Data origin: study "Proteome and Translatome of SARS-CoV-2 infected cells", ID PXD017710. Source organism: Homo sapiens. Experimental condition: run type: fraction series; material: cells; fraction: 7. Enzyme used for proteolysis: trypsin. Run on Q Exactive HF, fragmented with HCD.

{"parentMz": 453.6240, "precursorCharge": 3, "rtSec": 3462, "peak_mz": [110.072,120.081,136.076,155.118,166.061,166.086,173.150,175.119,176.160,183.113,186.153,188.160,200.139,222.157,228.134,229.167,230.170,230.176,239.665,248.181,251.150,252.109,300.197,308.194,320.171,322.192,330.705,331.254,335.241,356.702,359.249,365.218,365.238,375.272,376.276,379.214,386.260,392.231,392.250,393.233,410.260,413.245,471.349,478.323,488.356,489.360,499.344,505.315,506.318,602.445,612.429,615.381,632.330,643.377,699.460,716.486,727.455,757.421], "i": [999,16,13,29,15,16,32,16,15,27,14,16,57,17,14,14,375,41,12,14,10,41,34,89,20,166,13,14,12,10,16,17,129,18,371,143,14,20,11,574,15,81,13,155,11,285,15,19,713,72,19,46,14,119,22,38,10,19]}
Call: (tmt)-YIHNLLK(tmt) [very high, 99%]
Formula: C59[13C]8H109N13[15N]2O14
Calculated monoisotopic mass: 1357.8488 Da
Precursor mass error: +1.0 ppm
Explained intensity: 85%
Cleavages seen: 6 of 6
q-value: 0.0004
Protein's organism: Homo sapiens
Measured neutral mass: 1357.850 Da
Residues whose order the peaks leave open: none
Peak labels: y1 376.28 | y2 489.36 | y3 602.45 | y4 716.49 | b1 393.23 | b2 506.32 | b3 643.38 | b3^2+ 322.19 | b4 757.42 | b4^2+ 379.21 | y1-NH3 359.25 | y2-H2O 471.35 | y4-NH3 699.46 | a1 365.24 | a2 478.32 | a3 615.38 | internal NL-CO 200.14 | internal NL 228.13 | internal IH 251.15 | internal HN 252.11 | Imm-H 110.07 | Imm-Y 136.08 | cleaved tag 230.17